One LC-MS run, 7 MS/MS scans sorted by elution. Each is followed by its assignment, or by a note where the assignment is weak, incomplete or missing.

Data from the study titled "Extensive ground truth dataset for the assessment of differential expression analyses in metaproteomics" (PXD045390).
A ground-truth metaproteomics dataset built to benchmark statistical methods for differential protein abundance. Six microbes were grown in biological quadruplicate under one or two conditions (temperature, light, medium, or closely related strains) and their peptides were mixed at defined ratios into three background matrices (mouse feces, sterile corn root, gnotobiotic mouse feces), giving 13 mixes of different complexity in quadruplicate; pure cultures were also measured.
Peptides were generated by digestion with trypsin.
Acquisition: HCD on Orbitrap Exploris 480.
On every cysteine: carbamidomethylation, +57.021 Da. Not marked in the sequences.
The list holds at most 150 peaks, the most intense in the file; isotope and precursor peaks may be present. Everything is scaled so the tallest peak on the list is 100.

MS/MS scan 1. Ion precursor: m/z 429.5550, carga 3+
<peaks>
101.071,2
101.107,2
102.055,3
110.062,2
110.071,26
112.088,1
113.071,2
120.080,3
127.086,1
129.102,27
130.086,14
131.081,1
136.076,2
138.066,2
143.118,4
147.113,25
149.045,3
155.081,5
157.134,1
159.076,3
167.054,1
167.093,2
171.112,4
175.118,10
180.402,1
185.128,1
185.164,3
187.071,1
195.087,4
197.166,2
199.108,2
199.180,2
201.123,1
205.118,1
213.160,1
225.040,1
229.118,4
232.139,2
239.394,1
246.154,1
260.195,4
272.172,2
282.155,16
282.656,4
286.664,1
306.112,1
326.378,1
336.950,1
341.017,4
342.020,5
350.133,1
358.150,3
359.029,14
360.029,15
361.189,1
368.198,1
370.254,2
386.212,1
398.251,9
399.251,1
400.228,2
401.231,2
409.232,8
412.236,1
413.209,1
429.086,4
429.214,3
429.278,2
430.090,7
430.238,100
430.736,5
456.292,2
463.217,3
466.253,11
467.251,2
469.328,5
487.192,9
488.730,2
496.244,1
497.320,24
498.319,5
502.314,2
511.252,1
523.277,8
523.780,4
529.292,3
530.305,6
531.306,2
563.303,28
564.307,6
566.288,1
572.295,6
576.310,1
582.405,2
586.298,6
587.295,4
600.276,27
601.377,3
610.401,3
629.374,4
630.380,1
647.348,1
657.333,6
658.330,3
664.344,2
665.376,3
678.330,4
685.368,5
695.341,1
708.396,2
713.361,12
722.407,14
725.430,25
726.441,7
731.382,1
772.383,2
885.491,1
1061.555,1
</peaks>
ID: none found
A peptide near this m/z would explain some peaks: HGYELIK (2+, m/z 430.24): 147.113 [y(1)], 195.087 [b(2)], 260.195 [y(2)], 358.150 [b(3)], 487.192 [b(4)], 600.276 [b(5)], 713.361 [b(6)], 722.407 [y(6)]

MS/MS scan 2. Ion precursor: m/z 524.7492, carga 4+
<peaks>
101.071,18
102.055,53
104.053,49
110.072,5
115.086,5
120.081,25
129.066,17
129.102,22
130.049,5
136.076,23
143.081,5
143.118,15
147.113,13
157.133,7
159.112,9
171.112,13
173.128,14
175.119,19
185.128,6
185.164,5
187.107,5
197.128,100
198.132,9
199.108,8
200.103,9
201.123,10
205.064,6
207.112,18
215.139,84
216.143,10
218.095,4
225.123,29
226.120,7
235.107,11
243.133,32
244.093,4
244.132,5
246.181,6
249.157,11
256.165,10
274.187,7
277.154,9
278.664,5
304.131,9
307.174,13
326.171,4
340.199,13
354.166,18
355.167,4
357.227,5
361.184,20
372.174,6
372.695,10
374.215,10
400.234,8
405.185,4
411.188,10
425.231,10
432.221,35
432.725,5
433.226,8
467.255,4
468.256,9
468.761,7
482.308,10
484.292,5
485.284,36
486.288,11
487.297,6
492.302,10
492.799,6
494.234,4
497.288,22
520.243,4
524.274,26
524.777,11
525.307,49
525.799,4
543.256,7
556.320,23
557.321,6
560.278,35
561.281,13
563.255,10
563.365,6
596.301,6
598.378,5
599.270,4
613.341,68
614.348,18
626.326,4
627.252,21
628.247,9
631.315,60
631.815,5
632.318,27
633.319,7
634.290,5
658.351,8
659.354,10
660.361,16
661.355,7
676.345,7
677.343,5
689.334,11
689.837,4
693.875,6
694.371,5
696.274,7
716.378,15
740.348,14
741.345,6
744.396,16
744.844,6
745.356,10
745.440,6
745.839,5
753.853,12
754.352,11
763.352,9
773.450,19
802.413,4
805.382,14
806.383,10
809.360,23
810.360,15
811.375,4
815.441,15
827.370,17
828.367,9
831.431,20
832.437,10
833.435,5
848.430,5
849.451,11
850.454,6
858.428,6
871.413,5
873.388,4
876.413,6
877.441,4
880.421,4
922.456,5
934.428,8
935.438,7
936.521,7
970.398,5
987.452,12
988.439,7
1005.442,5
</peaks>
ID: no reliable match
A peptide near this m/z would explain some peaks: GHM(ox)DGLLSIAQAGER (3+, m/z 524.26): 175.119 [y(1)], 361.184 [y(3)], 432.221 [y(4)], 560.278 [y(5)], 627.252 [b(6)], 631.315 [y(6)], 744.396 [y(7)], 827.370 [b(8)], 831.431 [y(8)]

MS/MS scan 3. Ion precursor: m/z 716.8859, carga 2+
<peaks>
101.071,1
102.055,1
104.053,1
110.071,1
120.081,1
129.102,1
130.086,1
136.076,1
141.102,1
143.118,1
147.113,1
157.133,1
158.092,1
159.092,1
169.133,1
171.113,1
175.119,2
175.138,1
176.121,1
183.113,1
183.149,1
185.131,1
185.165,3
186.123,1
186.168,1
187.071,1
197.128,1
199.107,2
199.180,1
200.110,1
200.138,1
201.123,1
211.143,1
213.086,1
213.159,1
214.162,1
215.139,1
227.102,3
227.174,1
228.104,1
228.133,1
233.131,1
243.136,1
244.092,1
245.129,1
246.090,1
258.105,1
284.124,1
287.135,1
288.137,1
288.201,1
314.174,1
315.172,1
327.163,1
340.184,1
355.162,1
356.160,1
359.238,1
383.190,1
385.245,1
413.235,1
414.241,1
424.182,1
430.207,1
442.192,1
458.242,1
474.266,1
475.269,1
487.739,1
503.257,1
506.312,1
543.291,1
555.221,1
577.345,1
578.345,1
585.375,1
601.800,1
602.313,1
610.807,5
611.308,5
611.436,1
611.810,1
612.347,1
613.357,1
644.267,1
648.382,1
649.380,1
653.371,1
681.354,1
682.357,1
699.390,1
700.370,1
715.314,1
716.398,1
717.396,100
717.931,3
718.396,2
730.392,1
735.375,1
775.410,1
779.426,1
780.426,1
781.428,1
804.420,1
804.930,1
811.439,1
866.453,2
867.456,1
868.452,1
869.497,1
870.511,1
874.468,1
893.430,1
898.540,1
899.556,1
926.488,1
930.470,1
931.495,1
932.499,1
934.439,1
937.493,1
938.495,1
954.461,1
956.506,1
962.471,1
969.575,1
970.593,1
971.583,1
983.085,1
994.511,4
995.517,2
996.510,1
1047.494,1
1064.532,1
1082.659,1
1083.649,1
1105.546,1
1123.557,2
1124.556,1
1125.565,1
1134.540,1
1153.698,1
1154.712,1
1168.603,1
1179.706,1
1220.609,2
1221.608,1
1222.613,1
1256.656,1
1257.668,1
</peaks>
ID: LVPEGASMAAFALR
Confidence: very high, 99%
Backbone bonds with an ion: 12 of 13
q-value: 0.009
Annotation: 102.055 [imm. E], 104.053 [imm. M], 120.081 [imm. F], 158.092 [y(1)-NH3], 169.133 [internal VP-CO], 175.119 [y(1)], 176.121 [y(1) M+1], 185.165 [a(2)], 186.168 [a(2) M+1], 187.071 [internal EG], 197.128 [internal VP], 199.107 [internal PE-CO], 200.110 [internal PE-CO M+1], 213.159 [b(2)], 214.162 [b(2) M+1], 227.102 [internal PE], 228.104 [internal PE M+1], 284.124 [internal PEG], 288.201 [y(2)], 355.162 [internal PEGA], 359.238 [y(3)], 383.190 [internal VPEG], 442.192 [internal PEGAS], 506.312 [y(4)], 577.345 [y(5)], 578.345 [y(5) M+1], 601.800 [y(12)-H2O(2+)], 610.807 [y(12)(2+)], 611.308 [y(12)(2+) M+1], 611.810 [y(12)(2+) M+2], 648.382 [y(6)], 649.380 [y(6) M+1], 779.426 [y(7)], 780.426 [y(7) M+1], 781.428 [y(7) M+2], 866.453 [y(8)], 867.456 [y(8) M+1], 868.452 [y(8) M+2], 937.493 [y(9)], 938.495 [y(9) M+1], 994.511 [y(10)], 995.517 [y(10) M+1], 1105.546 [y(11)-H2O], 1123.557 [y(11)], 1124.556 [y(11) M+1], 1125.565 [y(11) M+2], 1220.609 [y(12)], 1221.608 [y(12) M+1], 1222.613 [y(12) M+2]

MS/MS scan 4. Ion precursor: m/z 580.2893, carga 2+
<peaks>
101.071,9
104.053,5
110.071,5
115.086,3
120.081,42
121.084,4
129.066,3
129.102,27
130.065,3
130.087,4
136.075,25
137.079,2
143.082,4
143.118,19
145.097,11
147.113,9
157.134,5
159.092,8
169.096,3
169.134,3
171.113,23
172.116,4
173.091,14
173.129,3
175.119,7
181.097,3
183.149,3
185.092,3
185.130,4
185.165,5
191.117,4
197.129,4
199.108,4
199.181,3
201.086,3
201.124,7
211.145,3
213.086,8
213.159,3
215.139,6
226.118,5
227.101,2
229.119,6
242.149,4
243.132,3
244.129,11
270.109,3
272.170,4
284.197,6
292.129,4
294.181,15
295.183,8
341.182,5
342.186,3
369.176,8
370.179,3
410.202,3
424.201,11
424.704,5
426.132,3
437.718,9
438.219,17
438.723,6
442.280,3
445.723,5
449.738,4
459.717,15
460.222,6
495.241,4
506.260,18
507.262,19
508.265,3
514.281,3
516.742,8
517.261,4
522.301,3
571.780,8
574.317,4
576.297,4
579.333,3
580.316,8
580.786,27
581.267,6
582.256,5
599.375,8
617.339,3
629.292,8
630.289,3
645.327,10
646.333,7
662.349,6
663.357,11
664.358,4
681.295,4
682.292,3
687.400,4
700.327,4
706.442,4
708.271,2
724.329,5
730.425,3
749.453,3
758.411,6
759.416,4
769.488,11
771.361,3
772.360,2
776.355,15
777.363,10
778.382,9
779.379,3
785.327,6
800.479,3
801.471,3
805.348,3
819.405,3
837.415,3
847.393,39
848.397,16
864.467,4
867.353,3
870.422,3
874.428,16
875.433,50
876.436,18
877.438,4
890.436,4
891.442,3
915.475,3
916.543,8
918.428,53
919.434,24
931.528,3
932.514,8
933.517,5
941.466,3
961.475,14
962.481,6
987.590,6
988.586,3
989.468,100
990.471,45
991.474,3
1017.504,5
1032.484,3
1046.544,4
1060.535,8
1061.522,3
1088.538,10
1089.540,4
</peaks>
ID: none found

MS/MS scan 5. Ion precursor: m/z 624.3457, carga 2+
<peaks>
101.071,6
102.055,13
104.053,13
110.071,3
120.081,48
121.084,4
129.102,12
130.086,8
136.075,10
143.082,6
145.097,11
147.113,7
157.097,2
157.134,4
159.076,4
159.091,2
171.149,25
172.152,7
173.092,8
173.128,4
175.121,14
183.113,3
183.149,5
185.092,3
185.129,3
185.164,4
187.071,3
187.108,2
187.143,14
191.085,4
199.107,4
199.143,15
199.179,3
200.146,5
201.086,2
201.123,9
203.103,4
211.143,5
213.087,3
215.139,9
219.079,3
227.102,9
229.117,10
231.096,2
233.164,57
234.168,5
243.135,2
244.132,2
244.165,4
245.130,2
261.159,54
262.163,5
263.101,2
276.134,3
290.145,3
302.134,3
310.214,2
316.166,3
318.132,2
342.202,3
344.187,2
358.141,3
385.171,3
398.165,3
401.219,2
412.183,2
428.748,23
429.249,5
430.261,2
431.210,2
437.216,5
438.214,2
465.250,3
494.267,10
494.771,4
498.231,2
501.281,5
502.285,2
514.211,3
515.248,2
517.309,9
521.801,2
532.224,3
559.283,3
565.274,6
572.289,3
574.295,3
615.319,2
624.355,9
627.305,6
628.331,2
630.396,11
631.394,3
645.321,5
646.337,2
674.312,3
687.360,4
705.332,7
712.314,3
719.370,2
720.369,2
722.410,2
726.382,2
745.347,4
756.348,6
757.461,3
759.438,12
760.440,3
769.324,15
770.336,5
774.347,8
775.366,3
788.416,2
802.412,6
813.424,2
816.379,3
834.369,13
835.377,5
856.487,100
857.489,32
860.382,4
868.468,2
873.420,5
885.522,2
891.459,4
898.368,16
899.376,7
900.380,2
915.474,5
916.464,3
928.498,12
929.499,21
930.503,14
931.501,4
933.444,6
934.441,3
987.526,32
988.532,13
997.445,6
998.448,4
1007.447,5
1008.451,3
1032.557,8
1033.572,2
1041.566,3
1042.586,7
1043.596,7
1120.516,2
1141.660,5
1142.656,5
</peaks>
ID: FIMPELSGVVR
Confidence: high, 85%
Other contenders: none of these (very low, 15%)
Backbone bonds with an ion: 6 of 10
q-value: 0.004
Annotation: 102.055 [imm. E], 104.053 [imm. M], 120.081 [imm. F], 121.084 [imm. F M+1], 129.102 [internal GV-CO], 157.097 [internal GV], 171.149 [internal VV-CO], 172.152 [internal VV-CO M+1], 173.128 [internal LS-CO], 175.121 [y(1)], 183.113 [internal LS-H2O], 199.107 [internal PE-CO], 199.143 [internal VV], 200.146 [internal VV M+1], 201.123 [internal LS], 215.139 [internal EL-CO], 227.102 [internal PE], 233.164 [a(2)], 234.168 [a(2) M+1], 243.135 [internal EL], 245.130 [internal IM], 261.159 [b(2)], 262.163 [b(2) M+1], 358.141 [internal MPE], 428.748 [y(8)(2+)], 429.249 [y(8)(2+) M+1], 494.267 [y(9)(2+)], 494.771 [y(9)(2+) M+1], 517.309 [y(5)], 630.396 [y(6)], 631.394 [y(6) M+1], 759.438 [y(7)], 760.440 [y(7) M+1], 856.487 [y(8)], 857.489 [y(8) M+1], 987.526 [y(9)], 988.532 [y(9) M+1]
Further peaks fit a co-eluting peptide: TAETELEVVEGM(ox)QFDR (3+, m/z 623.96): 173.092 [b(2)], 290.145 [y(2)], 302.134 [b(3)], 437.216 [y(3)], 532.224 [b(5)], 565.274 [y(4)], 769.324 [y(6)], 774.347 [b(7)], 873.420 [b(8)], 898.368 [y(7)], 997.445 [y(8)]

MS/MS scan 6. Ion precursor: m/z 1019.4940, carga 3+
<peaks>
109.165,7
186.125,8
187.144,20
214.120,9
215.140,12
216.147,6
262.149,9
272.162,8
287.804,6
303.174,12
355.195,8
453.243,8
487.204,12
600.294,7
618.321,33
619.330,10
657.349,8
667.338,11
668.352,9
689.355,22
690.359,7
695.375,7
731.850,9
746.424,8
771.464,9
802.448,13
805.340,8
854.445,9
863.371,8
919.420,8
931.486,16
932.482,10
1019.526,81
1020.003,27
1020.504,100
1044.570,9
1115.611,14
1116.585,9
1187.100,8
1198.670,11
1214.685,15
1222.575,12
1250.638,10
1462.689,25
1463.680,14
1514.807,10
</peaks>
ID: none found

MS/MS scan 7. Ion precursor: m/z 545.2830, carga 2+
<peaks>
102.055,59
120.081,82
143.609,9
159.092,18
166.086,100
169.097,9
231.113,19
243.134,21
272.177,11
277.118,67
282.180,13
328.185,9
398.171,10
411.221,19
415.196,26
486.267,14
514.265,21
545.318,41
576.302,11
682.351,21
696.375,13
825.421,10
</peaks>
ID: WLDVPALEF
Confidence: moderate, 80%
Other contenders: none of these (very low, 20%)
Annotation: 102.055 [imm. E], 120.081 [imm. F], 159.092 [imm. W], 166.086 [y(1)], 169.097 [internal PA], 243.134 [internal LE], 272.177 [a(2)], 277.118 [y(2)-H2O], 282.180 [internal PAL], 328.185 [internal LDV], 411.221 [internal PALE], 415.196 [b(3)], 486.267 [a(4)], 514.265 [b(4)], 576.302 [y(5)], 682.351 [b(6)]